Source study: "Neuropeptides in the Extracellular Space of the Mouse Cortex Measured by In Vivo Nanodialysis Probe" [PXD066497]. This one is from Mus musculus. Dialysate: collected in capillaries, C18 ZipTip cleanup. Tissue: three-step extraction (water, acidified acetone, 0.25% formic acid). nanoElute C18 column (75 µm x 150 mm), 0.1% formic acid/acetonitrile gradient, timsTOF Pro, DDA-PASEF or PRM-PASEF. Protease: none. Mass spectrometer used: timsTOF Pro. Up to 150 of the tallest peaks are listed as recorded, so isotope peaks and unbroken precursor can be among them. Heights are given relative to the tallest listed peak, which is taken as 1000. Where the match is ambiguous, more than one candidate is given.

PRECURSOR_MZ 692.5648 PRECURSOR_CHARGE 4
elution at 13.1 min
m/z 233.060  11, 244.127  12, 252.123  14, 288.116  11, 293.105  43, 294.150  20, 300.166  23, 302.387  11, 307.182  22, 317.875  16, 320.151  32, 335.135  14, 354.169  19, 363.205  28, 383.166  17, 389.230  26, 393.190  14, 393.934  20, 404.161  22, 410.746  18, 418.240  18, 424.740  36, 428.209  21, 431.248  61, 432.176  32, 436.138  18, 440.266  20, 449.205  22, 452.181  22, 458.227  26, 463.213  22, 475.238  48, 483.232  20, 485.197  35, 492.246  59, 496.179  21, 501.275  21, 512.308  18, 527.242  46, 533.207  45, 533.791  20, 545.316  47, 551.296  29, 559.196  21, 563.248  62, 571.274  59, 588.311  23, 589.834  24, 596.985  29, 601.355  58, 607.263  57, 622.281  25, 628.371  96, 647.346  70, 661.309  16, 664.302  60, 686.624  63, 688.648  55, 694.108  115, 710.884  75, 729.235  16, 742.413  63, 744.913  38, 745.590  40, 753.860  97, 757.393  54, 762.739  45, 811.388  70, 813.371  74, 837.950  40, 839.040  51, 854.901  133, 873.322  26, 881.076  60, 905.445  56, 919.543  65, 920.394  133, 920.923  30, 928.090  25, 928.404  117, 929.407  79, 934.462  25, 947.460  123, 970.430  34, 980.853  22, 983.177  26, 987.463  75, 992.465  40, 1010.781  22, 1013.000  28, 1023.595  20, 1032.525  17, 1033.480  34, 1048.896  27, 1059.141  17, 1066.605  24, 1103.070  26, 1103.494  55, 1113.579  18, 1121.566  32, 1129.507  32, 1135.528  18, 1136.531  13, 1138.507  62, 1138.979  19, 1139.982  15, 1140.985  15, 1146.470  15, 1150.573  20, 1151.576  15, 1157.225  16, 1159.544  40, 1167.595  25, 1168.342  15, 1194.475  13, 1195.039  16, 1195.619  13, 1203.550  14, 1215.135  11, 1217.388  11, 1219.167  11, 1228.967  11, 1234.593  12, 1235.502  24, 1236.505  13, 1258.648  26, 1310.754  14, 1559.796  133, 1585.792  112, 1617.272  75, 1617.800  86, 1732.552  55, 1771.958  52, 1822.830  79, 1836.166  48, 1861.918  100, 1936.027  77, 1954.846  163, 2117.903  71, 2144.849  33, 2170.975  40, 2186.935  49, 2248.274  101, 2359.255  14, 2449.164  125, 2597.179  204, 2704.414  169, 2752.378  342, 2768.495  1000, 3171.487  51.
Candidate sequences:
1. AKYEASYDMSDSGKLESLQHHEEL [very likely, 90%]
Modifications: none; Molecular formula: C118H179N31O44S; Monoisotopic mass: 2766.2443 Da; Mass error: -5.1 ppm; Intensity explained: 17%; Cleavages seen: 12 of 23; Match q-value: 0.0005; Source protein: ATP-dependent 6-phosphofructokinase, platelet type (Pfkp, Q9WUA3); Neutral mass: 2766.230 Da; Stretches of unproven order: A1-Y3, A5-S6, D11-K14, L15-E16, L18-Q19, H21-L24
Labelled peaks: 363.21 is b3, 492.25 is b4, 527.24 is y4, 664.30 is y5, 811.39 is y14(2+), 813.37 is b7, 854.90 is y15(2+), 905.45 is y7, 928.40 is b8, 929.41 is b8 M+1, 992.47 is y8, 1103.49 is y9-H2O, 1129.51 is y20-H2O(2+), 1138.51 is y20(2+), 1146.47 is b10, 1234.59 is y10, 1822.83 is y16-NH3, 1954.85 is y17, 2117.90 is y18, 2186.94 is y19-H2O